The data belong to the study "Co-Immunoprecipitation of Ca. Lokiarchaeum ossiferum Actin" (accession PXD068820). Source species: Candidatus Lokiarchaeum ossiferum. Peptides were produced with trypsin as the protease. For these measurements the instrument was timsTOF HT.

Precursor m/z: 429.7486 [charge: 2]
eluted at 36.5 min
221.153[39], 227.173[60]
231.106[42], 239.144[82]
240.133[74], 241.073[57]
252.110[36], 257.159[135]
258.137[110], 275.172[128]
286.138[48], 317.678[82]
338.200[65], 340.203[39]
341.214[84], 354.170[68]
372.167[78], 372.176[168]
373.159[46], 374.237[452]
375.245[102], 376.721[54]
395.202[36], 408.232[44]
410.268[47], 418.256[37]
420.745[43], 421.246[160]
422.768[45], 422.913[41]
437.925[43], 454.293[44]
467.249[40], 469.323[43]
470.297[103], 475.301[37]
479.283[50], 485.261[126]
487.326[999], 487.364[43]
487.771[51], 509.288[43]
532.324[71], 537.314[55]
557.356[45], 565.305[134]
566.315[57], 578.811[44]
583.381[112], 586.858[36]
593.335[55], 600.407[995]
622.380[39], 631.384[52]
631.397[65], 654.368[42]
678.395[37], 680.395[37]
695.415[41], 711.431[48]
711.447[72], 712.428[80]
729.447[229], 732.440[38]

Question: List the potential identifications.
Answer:
- [Acetyl]-SEILVQK: 0.98

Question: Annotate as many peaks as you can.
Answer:
ion	m/z
int. IL	227.173
y2-H2O	257.159
y2	275.172
b3-H2O	354.170
b3	372.176
y3	374.237
precursor-H2O(2+)	420.745
b4-H2O	467.249
y4-NH3	470.297
b4	485.261
y4	487.326
b5-H2O	566.315
y5-NH3	583.381
y5	600.407
y6-H2O	711.447
y6-NH3	712.428
y6	729.447

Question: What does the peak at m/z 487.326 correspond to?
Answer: The ion observed at m/z 487.326 is y4. It represents the last 4 residues (LVQK), charge 1+.